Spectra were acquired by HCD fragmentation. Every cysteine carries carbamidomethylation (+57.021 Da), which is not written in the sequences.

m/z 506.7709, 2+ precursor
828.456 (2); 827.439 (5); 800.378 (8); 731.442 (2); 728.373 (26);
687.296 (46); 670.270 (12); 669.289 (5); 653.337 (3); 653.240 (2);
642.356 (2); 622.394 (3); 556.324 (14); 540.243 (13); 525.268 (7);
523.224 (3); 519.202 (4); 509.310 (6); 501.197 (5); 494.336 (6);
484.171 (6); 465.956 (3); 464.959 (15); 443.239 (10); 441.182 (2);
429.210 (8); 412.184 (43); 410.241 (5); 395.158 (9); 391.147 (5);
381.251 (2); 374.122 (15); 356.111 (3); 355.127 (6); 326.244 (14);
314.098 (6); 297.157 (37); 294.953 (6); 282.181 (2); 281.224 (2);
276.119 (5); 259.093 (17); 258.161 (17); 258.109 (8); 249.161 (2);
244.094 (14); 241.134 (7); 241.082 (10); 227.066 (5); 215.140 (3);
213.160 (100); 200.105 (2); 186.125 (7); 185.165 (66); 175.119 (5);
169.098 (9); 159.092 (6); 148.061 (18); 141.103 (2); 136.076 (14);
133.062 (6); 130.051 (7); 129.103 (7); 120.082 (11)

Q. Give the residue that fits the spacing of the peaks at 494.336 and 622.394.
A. The residue mass of glutamine (Q) is 128.059, which matches the gap of 128.058.

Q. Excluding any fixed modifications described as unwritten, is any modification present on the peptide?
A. Modifications to report: none.

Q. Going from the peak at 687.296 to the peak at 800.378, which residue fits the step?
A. The gap amounts to 113.082; the matching residue is leucine or isoleucine (L/I) at residue mass 113.084.

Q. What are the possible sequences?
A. VLLPAQDQE
Confidence: very strong

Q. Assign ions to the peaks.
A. 130.05: y1-H2O; 141.10: internal PA-CO; 148.06: y1; 169.10: internal PA; 185.17: a2; 200.11: internal AQ; 213.16: b2; 244.09: internal QD; 258.11: y2-H2O; 259.09: y2-NH3; 276.12: y2; 282.18: internal LPA; 297.16: internal PAQ; 326.24: b3; 374.12: y3-NH3; 391.15: y3; 410.24: internal LPAQ; 412.18: internal PAQD; 494.34: b5; 501.20: y4-H2O; 519.20: y4; 540.24: internal PAQDQ; 622.39: b6; 669.29: y6-H2O; 670.27: y6-NH3; 687.30: y6; 800.38: y7